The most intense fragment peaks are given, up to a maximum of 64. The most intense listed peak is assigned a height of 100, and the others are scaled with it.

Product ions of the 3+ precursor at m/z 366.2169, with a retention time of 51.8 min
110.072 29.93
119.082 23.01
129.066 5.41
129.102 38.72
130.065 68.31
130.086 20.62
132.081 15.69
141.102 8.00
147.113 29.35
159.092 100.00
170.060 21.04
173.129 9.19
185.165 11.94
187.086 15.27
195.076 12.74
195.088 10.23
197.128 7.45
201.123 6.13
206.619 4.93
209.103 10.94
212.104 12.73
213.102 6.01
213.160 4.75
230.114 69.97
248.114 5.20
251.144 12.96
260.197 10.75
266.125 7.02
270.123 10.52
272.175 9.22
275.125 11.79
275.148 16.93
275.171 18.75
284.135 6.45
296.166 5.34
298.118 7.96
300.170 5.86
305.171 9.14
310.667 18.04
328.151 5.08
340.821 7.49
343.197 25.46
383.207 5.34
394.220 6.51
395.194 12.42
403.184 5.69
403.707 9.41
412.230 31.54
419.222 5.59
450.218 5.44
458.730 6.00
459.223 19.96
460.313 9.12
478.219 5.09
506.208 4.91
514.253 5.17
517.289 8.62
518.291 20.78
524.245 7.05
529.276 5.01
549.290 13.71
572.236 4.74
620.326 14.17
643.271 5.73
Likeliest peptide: ALHDSLSIIK
How sure: fairly high, 90%
PTMs: none | Molecular formula: C49H85N13O15 | Theoretical neutral mass: 1095.6288 Da | Error: +0.1 ppm | Share of listed intensity explained: 16% | Bond coverage: 4 of 9 | Residues the ladder does not order: A1-S5, S7-I8
Marked peaks: y1 at 147.113, y2 at 260.197, y4 at 460.313, b5 at 524.245, b8++ at 419.222, y1-H2O at 129.102, y1-NH3 at 130.086, immonium H at 110.072

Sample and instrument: The sample was prepared from Phaffia rhodozyma. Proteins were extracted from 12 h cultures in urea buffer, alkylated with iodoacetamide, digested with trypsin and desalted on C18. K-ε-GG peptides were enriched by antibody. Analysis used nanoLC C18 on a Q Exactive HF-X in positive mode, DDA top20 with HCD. Conditions of this sample: strain: CBS 6938; material: cells; time: 12 h culture; extract: K-ε-GG ubiquitin remnant peptide enrichment. The proteins had been digested by trypsin. For these measurements the instrument was Q Exactive HF-X and fragmentation was done by HCD.